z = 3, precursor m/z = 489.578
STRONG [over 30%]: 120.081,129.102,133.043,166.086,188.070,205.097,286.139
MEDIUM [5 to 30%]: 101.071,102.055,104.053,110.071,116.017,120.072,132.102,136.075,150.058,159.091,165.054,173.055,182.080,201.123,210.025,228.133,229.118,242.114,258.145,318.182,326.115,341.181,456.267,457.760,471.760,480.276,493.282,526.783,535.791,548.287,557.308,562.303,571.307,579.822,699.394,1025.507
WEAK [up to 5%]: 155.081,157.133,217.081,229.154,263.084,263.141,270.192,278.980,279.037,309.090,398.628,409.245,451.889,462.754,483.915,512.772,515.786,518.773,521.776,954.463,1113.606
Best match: RLWKDSGVQAC(cam)F - 0.99
PTMs: carbamidomethylation on C11
Elemental formula: C65H99N19O18S
Backbone bonds with an ion: 7 of 11
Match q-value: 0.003
Protein match: Guanine nucleotide-binding protein G(i) subunit alpha-1 (GNAI1, P63096)
Precursor neutral mass: 1465.712 Da
Annotated peaks: [(166.086, "y1"), (326.115, "y2"), (270.192, "b2"), (456.267, "b3"), (699.394, "b5"), (471.760, "b8^2+"), (535.791, "b9^2+"), (571.307, "b10^2+"), (462.754, "b8-H2O^2+"), (526.783, "b9-H2O^2+"), (562.303, "b10-H2O^2+"), (101.071, "immonium Q"), (120.081, "immonium F"), (133.043, "immonium C(cam)"), (159.091, "immonium W")]

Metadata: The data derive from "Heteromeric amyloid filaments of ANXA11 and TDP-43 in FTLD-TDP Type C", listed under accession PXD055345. Derived from Homo sapiens. Protease used: chymotrypsin. Fragment spectra were generated by HCD and measured on Q Exactive Plus.